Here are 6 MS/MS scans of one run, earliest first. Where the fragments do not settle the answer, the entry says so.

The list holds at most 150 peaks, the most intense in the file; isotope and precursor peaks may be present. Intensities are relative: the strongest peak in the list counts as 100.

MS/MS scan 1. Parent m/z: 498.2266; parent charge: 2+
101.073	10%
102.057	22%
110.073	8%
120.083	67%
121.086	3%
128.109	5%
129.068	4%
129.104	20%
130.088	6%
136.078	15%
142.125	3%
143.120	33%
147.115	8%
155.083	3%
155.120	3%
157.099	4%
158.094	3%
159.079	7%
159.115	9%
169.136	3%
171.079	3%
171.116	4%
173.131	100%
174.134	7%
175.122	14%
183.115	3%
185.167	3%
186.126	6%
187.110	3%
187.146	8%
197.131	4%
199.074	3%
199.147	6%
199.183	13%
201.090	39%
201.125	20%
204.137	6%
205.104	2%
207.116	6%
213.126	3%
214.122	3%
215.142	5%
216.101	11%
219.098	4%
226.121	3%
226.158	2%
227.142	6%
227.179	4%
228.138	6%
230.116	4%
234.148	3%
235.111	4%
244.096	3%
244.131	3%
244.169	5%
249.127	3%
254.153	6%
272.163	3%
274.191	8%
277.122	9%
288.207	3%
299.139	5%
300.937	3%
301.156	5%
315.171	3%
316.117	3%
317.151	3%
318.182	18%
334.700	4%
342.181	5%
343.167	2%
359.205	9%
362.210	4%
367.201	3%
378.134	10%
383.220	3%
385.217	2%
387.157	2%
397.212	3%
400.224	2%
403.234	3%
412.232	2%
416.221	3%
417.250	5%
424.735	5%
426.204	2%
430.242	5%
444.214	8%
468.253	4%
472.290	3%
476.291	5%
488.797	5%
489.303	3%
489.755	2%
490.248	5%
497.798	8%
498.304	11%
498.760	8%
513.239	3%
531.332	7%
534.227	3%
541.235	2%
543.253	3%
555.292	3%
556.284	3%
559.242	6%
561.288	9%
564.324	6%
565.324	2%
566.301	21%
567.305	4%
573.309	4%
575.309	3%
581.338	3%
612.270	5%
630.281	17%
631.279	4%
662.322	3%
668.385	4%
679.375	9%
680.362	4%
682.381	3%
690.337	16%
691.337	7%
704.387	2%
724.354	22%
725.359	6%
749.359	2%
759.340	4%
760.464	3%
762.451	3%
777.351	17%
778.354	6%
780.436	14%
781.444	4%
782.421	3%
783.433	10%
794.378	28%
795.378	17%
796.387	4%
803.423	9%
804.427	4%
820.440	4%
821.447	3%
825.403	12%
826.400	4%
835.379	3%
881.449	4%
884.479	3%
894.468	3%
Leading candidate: DKAEDAFEA
Probability: 70%
Observed mass: 994.439 Da
Assigned peaks: 219.098 is y2 +EA; 244.131 is b2 +DK; 315.171 is b3 +A; 444.214 is b4 +E; 559.242 is b5 +D; 630.281 is b6 +A; 777.351 is b7 +F; 201.090 is y2-18; 534.227 is y5-18; 226.121 is b2-18; 426.204 is b4-18; 541.235 is b5-18; 612.270 is b6-18; 759.340 is b7-18; 416.221 is a4; 749.359 is a7; 102.057 is immonium E; 120.083 is immonium F; 121.086 is immonium F isotope; 631.279 is b6 isotope; 778.354 is b7 isotope

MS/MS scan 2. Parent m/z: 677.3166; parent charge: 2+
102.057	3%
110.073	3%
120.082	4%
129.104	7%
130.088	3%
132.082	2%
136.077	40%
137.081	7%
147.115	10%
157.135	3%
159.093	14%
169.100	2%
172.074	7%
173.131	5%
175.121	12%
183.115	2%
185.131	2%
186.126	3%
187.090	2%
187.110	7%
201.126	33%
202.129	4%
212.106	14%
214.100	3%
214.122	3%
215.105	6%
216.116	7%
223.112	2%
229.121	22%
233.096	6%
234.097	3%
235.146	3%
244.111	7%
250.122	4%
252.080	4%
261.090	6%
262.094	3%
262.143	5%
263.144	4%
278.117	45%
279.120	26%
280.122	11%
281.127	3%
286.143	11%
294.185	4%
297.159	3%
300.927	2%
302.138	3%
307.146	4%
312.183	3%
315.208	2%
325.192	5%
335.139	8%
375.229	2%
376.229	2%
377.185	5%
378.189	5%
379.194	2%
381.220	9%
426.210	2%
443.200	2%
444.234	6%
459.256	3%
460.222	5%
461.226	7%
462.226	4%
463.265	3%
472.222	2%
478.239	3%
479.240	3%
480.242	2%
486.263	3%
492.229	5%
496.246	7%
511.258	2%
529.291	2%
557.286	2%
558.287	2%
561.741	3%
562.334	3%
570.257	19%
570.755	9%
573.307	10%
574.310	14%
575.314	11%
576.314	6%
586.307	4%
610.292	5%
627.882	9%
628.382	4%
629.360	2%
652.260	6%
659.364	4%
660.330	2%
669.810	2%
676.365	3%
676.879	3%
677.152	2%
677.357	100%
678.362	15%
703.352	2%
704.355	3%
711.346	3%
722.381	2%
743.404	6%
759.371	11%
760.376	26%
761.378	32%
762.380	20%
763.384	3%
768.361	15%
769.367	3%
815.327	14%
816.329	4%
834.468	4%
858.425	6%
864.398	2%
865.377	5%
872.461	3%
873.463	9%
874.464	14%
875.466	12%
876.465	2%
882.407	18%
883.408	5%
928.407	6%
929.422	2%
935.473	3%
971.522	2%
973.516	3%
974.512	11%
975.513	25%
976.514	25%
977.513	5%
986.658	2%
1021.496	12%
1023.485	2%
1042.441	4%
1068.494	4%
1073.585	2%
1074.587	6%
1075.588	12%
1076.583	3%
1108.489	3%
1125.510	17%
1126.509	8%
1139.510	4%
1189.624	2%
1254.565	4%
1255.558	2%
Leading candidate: VEGWNGTNN[+0.9840]SFK
Probability: 95%
Mods: deamidation on N9
Mass error: +14.0 ppm
Observed mass: 1352.619 Da
Assigned peaks: 147.115 is y1 +K; 294.185 is y2 +F; 381.220 is y3 +S; 496.246 is y4 +N[+0.9840]; 610.292 is y5 +N; 711.346 is y6 +T; 768.361 is y7 +G; 882.407 is y8 +N; 1068.494 is y9 +W; 1125.510 is y10 +G; 1254.565 is y11 +E; 229.121 is b2 +VE; 286.143 is b3 +G; 472.222 is b4 +W; 129.104 is y1-18; 130.088 is y1-17; 478.239 is y4-18; 864.398 is y8-18; 865.377 is y8-17; 1108.489 is y10-17; 1042.441 is b10-18; 201.126 is a2; 102.057 is immonium E; 120.082 is immonium F; 159.093 is immonium W; 202.129 is a2 isotope; 769.367 is y7 isotope; 883.408 is y8 isotope; 1126.509 is y10 isotope; 1255.558 is y11 isotope

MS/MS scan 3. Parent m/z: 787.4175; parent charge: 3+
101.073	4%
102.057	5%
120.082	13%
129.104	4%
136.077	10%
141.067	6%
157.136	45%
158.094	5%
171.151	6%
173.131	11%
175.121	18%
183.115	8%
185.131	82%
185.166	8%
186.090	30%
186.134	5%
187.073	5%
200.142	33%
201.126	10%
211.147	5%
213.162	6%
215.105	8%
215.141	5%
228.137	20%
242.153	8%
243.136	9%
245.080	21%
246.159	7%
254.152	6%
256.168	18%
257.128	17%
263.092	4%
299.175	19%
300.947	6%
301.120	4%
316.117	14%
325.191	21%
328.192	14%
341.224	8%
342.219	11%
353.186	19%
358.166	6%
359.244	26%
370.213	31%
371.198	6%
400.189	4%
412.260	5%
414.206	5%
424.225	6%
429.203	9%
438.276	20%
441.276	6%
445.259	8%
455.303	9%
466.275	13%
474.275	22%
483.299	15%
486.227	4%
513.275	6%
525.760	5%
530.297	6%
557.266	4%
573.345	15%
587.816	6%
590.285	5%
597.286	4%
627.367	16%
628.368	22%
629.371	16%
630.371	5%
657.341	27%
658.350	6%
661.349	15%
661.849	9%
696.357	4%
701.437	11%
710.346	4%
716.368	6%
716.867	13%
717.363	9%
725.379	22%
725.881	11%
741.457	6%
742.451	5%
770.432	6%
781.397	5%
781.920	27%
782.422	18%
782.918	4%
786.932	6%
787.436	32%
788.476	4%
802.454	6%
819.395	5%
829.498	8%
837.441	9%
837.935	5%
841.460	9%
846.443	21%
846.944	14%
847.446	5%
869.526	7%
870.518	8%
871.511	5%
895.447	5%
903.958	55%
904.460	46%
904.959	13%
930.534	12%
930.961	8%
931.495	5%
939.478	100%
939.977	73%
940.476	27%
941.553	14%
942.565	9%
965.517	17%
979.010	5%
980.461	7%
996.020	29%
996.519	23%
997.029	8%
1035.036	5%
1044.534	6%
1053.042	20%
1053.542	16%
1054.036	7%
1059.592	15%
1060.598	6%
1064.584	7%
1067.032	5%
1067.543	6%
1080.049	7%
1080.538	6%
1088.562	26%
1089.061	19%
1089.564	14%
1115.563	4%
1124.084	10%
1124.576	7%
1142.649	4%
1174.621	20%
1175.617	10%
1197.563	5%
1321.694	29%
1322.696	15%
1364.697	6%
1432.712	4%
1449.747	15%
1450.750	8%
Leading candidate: ALANLNADHLSVFVRNYPSMK
Probability: 50%
Observed mass: 2359.231 Da
Assigned peaks: 895.447 is y7; 939.478 is y16^2+; 996.020 is y17^2+ +L; 1053.042 is y18^2+ +N; 1088.562 is y19^2+ +A; 185.131 is b2 +AL; 256.168 is b3 +A; 370.213 is b4 +N; 483.299 is b5 +L; 129.104 is y1-18; 930.961 is y16-17^2+; 1044.534 is y18-17^2+; 1080.049 is y19-17^2+; 353.186 is b4-17; 466.275 is b5-17; 802.454 is b15-18^2+; 157.136 is a2; 342.219 is a4; 455.303 is a5; 299.175 is internal LAN; 412.260 is internal LANL; 120.082 is immonium F; 136.077 is immonium Y; 186.134 is b2 isotope; 939.977 is y16^2+ isotope; 940.476 is y16^2+ 2nd isotope; 996.519 is y17^2+ isotope; 997.029 is y17^2+ 2nd isotope; 1053.542 is y18^2+ isotope; 1054.036 is y18^2+ 2nd isotope; 1089.061 is y19^2+ isotope; 1089.564 is y19^2+ 2nd isotope

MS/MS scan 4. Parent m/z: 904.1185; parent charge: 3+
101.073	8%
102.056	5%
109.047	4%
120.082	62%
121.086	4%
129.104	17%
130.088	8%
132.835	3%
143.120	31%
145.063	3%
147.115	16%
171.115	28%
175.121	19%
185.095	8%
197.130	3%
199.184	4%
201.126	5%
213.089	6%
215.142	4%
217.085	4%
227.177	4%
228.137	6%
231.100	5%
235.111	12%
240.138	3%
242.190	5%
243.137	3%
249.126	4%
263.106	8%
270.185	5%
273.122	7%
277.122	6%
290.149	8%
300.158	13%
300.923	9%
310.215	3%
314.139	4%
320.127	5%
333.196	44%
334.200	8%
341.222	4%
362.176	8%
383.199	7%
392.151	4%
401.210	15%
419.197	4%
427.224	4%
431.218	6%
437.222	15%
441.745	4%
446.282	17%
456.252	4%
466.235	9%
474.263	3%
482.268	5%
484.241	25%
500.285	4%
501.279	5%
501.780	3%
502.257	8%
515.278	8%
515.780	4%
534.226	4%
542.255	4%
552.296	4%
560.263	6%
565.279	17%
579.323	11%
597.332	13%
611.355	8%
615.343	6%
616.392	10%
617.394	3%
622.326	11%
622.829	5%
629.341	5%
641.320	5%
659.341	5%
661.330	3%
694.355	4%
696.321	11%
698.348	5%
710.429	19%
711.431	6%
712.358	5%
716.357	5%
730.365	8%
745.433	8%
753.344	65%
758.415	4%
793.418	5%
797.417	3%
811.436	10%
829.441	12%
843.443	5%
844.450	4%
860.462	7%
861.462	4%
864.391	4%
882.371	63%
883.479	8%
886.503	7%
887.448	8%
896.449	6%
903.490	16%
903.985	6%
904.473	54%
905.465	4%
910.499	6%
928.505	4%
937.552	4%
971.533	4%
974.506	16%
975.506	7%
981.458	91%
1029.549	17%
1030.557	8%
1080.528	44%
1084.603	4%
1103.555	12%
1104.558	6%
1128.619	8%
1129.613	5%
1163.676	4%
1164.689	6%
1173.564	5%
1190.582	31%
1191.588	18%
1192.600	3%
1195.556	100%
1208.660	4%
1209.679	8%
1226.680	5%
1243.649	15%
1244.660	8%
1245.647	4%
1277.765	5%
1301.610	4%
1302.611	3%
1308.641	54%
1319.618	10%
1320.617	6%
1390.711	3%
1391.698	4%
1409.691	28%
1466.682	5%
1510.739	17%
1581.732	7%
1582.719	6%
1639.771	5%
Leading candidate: SGQKPLVGDFVDFESENDEGLIWK with an M+1 precursor
Probability: 99%
Mods: none
Observed mass: 2709.334 Da (M+1 peak)
Assigned peaks: 147.115 is y1 +K; 333.196 is y2 +W; 446.282 is y3 +I; 616.392 is y5 +GL; 745.433 is y6 +E; 860.462 is y7 +D; 974.506 is y8 +N; 1103.555 is y9 +E; 1190.582 is y10 +S; 1319.618 is y11 +E; 1581.732 is y13 +DF; 145.063 is b2 +SG; 273.122 is b3 +Q; 611.355 is b6 +KPL; 710.429 is b7 +V; 441.745 is b9^2+ +GD; 1029.549 is b10 +F; 515.278 is b10^2+; 1128.619 is b11 +V; 1243.649 is b12 +D; 622.326 is b12^2+; 1390.711 is b13 +F; 129.104 is y1-18; 130.088 is y1-17; 843.443 is y7-17; 1173.564 is y10-17; 1301.610 is y11-18; 270.185 is internal LVG; 300.158 is internal EGL; 310.215 is internal PLV; 320.127 is internal GDF; 362.176 is internal DFV; 392.151 is internal DFE; 419.197 is internal VGDF; 482.268 is internal PLVGD; 629.341 is internal PLVGDF; 101.073 is immonium Q; 102.056 is immonium E; 120.082 is immonium F; 121.086 is immonium F isotope; 334.200 is y2 isotope; 515.780 is b10^2+ isotope; 617.394 is y5 isotope; 622.829 is b12^2+ isotope; 711.431 is b7 isotope; 844.450 is y7-17 isotope; 861.462 is y7 isotope; 975.506 is y8 isotope; 1030.557 is b10 isotope; 1104.558 is y9 isotope; 1129.613 is b11 isotope; 1191.588 is y10 isotope; 1192.600 is y10 2nd isotope; 1244.660 is b12 isotope; 1302.611 is y11-18 isotope; 1320.617 is y11 isotope

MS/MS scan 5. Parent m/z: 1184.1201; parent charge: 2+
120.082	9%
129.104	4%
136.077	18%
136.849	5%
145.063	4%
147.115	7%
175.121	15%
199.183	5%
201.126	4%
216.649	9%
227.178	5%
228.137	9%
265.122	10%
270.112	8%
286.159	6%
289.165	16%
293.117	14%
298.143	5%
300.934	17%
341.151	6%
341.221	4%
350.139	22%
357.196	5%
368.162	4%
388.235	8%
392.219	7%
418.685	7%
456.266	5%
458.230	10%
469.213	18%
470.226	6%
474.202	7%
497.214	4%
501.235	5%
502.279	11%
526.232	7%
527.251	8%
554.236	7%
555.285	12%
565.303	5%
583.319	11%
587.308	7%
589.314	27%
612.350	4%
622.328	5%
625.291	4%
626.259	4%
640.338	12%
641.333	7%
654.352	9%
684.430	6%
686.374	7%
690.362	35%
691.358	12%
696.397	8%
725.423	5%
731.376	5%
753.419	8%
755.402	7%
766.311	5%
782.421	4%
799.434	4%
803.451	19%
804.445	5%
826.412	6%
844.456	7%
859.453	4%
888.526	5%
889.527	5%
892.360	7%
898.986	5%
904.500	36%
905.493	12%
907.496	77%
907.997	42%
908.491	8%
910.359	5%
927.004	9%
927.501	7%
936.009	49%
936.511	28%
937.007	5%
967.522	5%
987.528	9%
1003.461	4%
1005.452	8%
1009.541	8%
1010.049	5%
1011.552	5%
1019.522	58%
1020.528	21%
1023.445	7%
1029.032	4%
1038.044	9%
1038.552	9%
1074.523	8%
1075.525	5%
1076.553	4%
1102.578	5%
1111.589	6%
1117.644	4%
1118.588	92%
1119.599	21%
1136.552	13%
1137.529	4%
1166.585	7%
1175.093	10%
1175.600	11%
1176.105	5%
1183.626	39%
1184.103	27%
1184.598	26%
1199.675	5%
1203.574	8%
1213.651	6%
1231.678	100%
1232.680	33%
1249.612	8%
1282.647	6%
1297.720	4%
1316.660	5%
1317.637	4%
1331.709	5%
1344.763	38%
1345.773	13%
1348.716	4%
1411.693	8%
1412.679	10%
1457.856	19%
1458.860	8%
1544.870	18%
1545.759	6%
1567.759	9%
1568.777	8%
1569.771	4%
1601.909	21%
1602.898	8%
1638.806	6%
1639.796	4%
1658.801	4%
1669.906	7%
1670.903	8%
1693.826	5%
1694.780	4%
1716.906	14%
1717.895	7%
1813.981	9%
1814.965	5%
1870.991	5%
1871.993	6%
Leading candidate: YEGFGPN[+0.9840]GSLIIVDTLTSNVNR
Probability: 90%
Mods: deamidation on N7
Mass error: +21.2 ppm
Observed mass: 2366.226 Da
Assigned peaks: 175.121 is y1 +R; 289.165 is y2 +N; 388.235 is y3 +V; 502.279 is y4 +N; 589.314 is y5 +S; 690.362 is y6 +T; 803.451 is y7 +L; 904.500 is y8 +T; 1019.522 is y9 +D; 1118.588 is y10 +V; 1231.678 is y11 +I; 1344.763 is y12 +I; 1457.856 is y13 +L; 1544.870 is y14 +S; 1601.909 is y15 +G; 1716.906 is y16 +N[+0.9840]; 1813.981 is y17 +P; 907.496 is y17^2+; 1870.991 is y18 +G; 936.009 is y18^2+; 1009.541 is y19^2+ +F; 1038.044 is y20^2+ +G; 1102.578 is y21^2+ +E; 293.117 is b2 +YE; 350.139 is b3 +G; 497.214 is b4 +F; 554.236 is b5 +G; 766.311 is b7 +PN[+0.9840]; 910.359 is b9 +GS; 1023.445 is b10 +L; 1136.552 is b11 +I; 1249.612 is b12 +I; 1213.651 is y11-18; 898.986 is y17-17^2+; 927.004 is y18-18^2+; 1029.032 is y20-18^2+; 892.360 is b9-18; 1005.452 is b10-18; 265.122 is a2; 469.213 is a4; 526.232 is a5; 1175.093 is precursor-18^2+; 1184.103 is precursor^2+; 145.063 is internal GS; 199.183 is internal LI-28; 201.126 is internal SL; 227.178 is internal LI; 270.112 is internal GPN[+0.9840]; 583.319 is internal PN[+0.9840]GSLI; 120.082 is immonium F; 136.077 is immonium Y; 907.997 is y17^2+ isotope; 908.491 is y17^2+ 2nd isotope; 927.501 is y18-18^2+ isotope; 936.511 is y18^2+ isotope; 937.007 is y18^2+ 2nd isotope; 1010.049 is y19^2+ isotope; 1020.528 is y9 isotope; 1038.552 is y20^2+ isotope; 1119.599 is y10 isotope; 1175.600 is precursor-18^2+ isotope; 1176.105 is precursor-18^2+ 2nd isotope; 1184.598 is precursor^2+ isotope; 1232.680 is y11 isotope; 1345.773 is y12 isotope; 1458.860 is y13 isotope; 1871.993 is y18 isotope

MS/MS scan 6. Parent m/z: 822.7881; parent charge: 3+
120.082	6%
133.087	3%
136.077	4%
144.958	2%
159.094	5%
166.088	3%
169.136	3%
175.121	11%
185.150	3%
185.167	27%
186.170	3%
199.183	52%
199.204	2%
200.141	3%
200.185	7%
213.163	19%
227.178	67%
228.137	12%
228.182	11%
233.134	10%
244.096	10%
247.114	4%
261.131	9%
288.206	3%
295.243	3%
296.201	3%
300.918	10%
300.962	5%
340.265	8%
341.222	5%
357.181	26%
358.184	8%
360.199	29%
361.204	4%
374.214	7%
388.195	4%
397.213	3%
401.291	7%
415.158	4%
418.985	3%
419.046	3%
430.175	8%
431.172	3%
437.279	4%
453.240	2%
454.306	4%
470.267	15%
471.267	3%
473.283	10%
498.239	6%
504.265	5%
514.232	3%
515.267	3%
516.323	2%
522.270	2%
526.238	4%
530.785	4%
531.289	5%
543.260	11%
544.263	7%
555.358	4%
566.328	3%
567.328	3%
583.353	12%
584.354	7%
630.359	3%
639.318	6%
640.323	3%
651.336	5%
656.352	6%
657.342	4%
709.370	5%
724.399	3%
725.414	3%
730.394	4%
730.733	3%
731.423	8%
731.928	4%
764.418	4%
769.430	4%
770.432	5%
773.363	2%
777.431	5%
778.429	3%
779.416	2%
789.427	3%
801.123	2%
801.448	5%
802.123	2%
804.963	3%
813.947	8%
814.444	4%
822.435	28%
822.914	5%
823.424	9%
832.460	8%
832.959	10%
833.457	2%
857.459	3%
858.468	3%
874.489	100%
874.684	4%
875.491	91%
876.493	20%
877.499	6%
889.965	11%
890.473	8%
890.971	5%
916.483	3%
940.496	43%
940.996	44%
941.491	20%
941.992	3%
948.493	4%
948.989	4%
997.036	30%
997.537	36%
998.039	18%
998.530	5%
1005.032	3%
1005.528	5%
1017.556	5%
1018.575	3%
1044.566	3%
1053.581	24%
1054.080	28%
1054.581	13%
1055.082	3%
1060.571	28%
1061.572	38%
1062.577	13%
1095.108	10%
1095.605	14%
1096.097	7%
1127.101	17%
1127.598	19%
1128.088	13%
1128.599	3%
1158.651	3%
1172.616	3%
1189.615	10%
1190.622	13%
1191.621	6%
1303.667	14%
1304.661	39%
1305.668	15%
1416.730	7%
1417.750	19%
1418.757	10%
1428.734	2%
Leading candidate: LVM[+15.9949]LLTDSDTIRDVLLFPTMR with an M+1 precursor
Probability: 99%
Mods: oxidation on M3
Observed mass: 2465.342 Da (M+1 peak)
Assigned peaks: 175.121 is y1 +R; 504.265 is y4 +PTM; 651.336 is y5 +F; 764.418 is y6 +L; 731.423 is y12^2+; 832.460 is y14^2+ +SD; 889.965 is y15^2+ +D; 940.496 is y16^2+ +T; 997.036 is y17^2+ +L; 1053.581 is y18^2+ +L; 1127.101 is y19^2+ +M[+15.9949]; 213.163 is b2 +LV; 360.199 is b3 +M[+15.9949]; 473.283 is b4 +L; 1044.566 is y18-18^2+; 296.201 is b3-64; 185.167 is a2; 801.123 is precursor-64^3+; 374.214 is internal M[+15.9949]LL; 120.082 is immonium F; 186.170 is a2 isotope; 361.204 is b3 isotope; 731.928 is y12^2+ isotope; 832.959 is y14^2+ isotope; 833.457 is y14^2+ 2nd isotope; 890.473 is y15^2+ isotope; 890.971 is y15^2+ 2nd isotope; 940.996 is y16^2+ isotope; 941.491 is y16^2+ 2nd isotope; 941.992 is y16^2+ 3rd isotope; 997.537 is y17^2+ isotope; 998.039 is y17^2+ 2nd isotope; 1054.080 is y18^2+ isotope; 1054.581 is y18^2+ 2nd isotope; 1055.082 is y18^2+ 3rd isotope; 1127.598 is y19^2+ isotope

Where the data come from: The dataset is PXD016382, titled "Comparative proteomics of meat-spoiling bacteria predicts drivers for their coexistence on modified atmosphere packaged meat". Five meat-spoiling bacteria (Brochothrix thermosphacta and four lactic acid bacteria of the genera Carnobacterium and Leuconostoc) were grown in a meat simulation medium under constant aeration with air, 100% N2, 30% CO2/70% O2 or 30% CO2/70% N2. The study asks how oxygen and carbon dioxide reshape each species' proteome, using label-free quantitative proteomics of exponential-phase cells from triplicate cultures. The sample: material: bacterial cells; medium: meat simulation medium; time: exponential growth phase. Enzyme used for proteolysis: trypsin. Data were collected with HCD fragmentation on Q Exactive HF-X.